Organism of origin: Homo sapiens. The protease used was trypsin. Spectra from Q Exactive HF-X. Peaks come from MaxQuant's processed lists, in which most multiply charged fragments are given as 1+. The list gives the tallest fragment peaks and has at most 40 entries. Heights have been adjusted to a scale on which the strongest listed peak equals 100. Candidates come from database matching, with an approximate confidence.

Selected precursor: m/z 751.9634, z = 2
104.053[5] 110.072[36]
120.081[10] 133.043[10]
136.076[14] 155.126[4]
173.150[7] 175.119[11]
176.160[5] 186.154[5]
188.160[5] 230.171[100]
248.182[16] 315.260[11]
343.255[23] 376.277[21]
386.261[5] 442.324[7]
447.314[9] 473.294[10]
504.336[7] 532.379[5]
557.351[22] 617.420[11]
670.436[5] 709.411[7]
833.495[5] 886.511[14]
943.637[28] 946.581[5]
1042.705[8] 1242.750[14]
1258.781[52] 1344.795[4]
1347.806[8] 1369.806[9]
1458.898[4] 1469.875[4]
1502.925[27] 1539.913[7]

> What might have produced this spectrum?
[TMT6plex]-LVDITDIQK[TMT6plex]
Estimated confidence: confident, 99%

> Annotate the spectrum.
230.17 = tag ion | 315.26 = a1 | 343.26 = b1 | 376.28 = y1 | 442.32 = b2 | 504.34 = y2 | 557.35 = b3 | 617.42 = y3 | 670.44 = b4 | 833.50 = y5 | 886.51 = b6 | 946.58 = y6 | 1502.93 = precursor